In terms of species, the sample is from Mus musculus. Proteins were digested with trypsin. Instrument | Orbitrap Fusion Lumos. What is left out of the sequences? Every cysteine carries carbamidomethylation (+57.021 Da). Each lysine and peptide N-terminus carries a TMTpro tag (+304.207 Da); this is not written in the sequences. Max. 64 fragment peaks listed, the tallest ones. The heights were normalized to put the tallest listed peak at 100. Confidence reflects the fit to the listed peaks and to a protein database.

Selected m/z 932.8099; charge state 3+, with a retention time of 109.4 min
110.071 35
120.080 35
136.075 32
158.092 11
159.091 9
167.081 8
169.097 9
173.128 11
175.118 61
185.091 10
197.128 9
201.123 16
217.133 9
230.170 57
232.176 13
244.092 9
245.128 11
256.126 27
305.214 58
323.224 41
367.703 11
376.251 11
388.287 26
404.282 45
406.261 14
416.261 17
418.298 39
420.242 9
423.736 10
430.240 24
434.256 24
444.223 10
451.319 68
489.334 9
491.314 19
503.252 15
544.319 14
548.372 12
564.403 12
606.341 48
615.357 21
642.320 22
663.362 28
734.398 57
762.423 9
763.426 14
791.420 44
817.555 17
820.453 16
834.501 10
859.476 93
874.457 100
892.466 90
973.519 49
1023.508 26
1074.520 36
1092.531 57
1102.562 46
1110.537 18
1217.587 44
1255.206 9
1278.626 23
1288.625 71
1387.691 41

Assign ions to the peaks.
175.118: y1+
416.261: y4+
544.319: y5+
615.357: y6+
762.423: y7+
859.476: y8+
430.240: y8++
973.519: y9+
1102.562: y10+
1217.587: y11+
1288.625: y12+
1387.691: y13+
404.282: b1+
491.314: b2+
606.341: b3+
663.362: b4+
734.398: b5+
791.420: b6+
892.466: b7+
1023.508: b8+
1110.537: b9+
158.092: y1-NH3+
874.457: b7-H2O+
1092.531: b9-H2O+
1278.626: b11-H2O+
763.426: a6+
173.128: int(SL-CO)
201.123: int(SL)
217.133: int(PF-CO)
244.092: int(EN)
245.128: int(PF)
444.223: int(PFAQ)
120.080: imm F
305.214: cleaved tag

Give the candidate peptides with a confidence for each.
VSN(deam)GAGTMSVSLVADENPFAQGALR [very high]

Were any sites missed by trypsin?
No.

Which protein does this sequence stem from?
Gelsolin (GSN, Q3SX14, Bos taurus), residues 252 to 276.

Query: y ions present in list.
y1, y4, y5, y6, y7, y8, y9, y10, y11, y12 and y13.